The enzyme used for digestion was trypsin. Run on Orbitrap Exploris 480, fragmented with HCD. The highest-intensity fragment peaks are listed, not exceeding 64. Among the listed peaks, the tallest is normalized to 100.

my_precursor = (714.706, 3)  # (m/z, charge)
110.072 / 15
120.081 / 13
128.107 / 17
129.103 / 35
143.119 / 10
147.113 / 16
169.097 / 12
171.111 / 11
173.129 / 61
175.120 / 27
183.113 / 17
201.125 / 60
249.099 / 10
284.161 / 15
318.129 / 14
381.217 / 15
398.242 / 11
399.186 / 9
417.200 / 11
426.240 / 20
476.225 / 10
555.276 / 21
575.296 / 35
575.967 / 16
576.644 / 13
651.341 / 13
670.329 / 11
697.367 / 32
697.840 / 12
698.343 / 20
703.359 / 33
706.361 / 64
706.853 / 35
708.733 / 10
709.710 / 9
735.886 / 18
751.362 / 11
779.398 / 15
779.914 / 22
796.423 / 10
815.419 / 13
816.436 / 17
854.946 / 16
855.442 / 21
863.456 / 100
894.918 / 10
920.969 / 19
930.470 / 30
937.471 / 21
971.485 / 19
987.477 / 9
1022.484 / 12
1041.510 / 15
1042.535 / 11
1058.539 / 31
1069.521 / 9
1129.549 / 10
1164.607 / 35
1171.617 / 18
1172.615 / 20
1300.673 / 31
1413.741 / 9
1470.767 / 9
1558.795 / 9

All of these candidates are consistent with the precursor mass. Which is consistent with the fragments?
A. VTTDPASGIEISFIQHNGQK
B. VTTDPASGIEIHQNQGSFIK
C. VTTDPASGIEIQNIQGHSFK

The answer is VTTDPASGIEIQNIQGHSFK, option C.

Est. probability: 99%
What each peak is:
y1+ 147.113
y3+ 381.217
y5+ 575.296
y6+ 703.359
y7+ 816.436
y8+ 930.470
y9+ 1058.539
y10+ 1171.617
y11+ 1300.673
y12+ 1413.741
y13+ 1470.767
y13++ 735.886
y14++ 779.398
y16++ 863.456
y17++ 920.969
b2+ 201.125
b4+ 417.200
b10+ 971.485
y1-H2O+ 129.103
y9-NH3+ 1041.510
y16-NH3++ 854.946
b2-H2O+ 183.113
b3-H2O+ 284.161
b4-H2O+ 399.186
a2+ 173.129
PA internal 169.097
TTD internal 318.129
PASGIE internal 555.276
imm. H 110.072
imm. F 120.081
y16-NH3++ iso1 855.442
y10+ iso1 1172.615